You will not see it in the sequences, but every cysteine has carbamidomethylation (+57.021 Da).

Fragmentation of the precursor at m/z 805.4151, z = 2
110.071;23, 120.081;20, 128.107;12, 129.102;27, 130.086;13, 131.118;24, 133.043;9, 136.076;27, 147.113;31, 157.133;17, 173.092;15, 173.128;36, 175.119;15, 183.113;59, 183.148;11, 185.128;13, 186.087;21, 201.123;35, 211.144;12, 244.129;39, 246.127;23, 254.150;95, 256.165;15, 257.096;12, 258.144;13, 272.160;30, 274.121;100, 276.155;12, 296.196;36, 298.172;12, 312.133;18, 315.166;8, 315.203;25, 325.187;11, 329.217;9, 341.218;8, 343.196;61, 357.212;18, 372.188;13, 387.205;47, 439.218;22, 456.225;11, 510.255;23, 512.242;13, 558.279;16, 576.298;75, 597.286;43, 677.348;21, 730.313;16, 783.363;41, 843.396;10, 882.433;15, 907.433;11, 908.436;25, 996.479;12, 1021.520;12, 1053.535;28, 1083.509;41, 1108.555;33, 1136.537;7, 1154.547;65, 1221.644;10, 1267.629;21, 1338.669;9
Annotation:
147.11,y1 +K
276.16,y2 +E
439.22,y3 +Y
510.26,y4 +A
597.29,y5 +S
783.36,y6 +W
882.43,y7 +V
996.48,y8 +N
1083.51,y9 +S
1154.55,y10 +A
1267.63,y11 +I
1338.67,y12 +A
201.12,b2 +VT
272.16,b3 +A
343.20,b4 +A
129.10,y1-H2O
130.09,y1-NH3
258.14,y2-H2O
1136.54,y10-H2O
183.11,b2-H2O
254.15,b3-H2O
325.19,b4-H2O
173.13,a2
315.20,a4
157.13,int(AI-CO)
173.09,int(TA)
185.13,int(AI)
244.13,int(TAA)
256.17,int(AAI)
274.12,int(WS)
357.21,int(TAAI)
372.19,int(ASNV)
136.08,Y immonium
ID: VTAAIASNVWSAYEK
Match confidence: 99%
Modified residues: none; Chemical formula: C73H112N18O23; Share of listed intensity explained: 63%; Bonds covered: 13 of 14; Neutral mass: 1608.816 Da

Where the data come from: The study covers Spodoptera frugiperda and Trichoplusia ni. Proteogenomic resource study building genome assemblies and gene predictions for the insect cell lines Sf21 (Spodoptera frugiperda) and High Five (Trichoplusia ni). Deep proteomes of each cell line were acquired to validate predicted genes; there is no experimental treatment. Sample conditions: strain: Sf21; material: cells; extract: tryptic peptides, high pH reversed-phase prefractionated; method: MaxQuant Andromeda peak list, HCD FTMS. The digest was prepared with trypsin. Multiply charged fragments may be listed at their singly charged m/z, since the data were charge-deconvoluted.